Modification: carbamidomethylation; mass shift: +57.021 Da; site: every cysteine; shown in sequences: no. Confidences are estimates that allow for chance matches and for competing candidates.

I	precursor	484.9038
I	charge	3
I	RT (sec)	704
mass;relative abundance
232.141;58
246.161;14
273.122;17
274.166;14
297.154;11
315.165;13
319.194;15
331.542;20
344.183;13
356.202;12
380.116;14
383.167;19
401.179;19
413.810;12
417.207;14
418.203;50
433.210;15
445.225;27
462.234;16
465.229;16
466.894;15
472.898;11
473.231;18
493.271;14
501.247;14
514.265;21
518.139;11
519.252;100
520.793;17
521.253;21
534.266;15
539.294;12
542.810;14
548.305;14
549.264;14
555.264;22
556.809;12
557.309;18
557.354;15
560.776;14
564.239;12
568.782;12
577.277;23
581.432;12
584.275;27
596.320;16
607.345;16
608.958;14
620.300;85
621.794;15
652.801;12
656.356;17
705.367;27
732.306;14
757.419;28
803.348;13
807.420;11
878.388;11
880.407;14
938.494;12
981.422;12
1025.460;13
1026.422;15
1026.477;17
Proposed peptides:
#1 LGEKFEETTADGR | 99%
Chemical formula: C61H97N17O24
Monoisotopic mass: 1451.6892 Da
Precursor error: +0.2 ppm
Explained intensity: 37%
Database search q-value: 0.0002
Precursor neutral mass: 1451.690 Da
Identified fragments: 232.141 y2, 297.154 internal GEK-H2O, 315.165 internal GEK, 401.179 y4-NH3, 417.207 b7 2+, 418.203 y4, 462.234 internal GEKF, 501.247 y5-H2O, 519.252 y5, 557.309 b5-H2O, 577.277 y10 2+, 620.300 y6, 732.306 y7-NH3, 878.388 y8, 1025.460 y9

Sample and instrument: Material from Ovis aries was analysed. Proteolytic enzyme: trypsin. Mass spectrometer used: timsTOF Pro.